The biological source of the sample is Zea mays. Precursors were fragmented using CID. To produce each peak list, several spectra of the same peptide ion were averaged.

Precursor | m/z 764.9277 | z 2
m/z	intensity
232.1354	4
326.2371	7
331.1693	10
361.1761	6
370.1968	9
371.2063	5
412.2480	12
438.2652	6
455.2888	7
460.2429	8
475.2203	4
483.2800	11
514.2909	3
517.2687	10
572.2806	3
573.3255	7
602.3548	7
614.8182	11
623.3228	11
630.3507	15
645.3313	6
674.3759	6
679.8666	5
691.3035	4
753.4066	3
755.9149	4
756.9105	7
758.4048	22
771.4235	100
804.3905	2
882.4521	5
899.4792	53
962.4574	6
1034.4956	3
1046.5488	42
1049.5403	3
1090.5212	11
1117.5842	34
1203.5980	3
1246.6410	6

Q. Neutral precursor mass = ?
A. Evaluating 2 × (m/z − 1.00728) gives 1527.841 Da.

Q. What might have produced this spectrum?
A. LGIQAFQPTLVEGR
Match confidence: 99%

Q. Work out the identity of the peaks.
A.
* 771.4235 = y7
* 899.4792 = y8
* 1046.5488 = y9
* 1117.5842 = y10
* 758.4048 = b7
* 630.3507 = b6
* 412.2480 = b4
* 623.3228 = y11 2+
* 483.2800 = b5
* 614.8182 = y11-NH3 2+
* 370.1968 = internal-GIQA
* 460.2429 = y4
* 455.2888 = a5
* 602.3548 = a6
* 573.3255 = y5
* 674.3759 = y6
* 361.1761 = y3
* 679.8666 = y12 2+
* 371.2063 = internal-GIQA 13C
* 882.4521 = y8-NH3
* 475.2203 = internal-QAFQ
* 232.1354 = y2
* 755.9149 = parent-H2O 2+
* 753.4066 = y7-H2O

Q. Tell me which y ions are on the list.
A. y2, y3, y4, y5, y6, y7, y8, y9, y10, y11 and y12.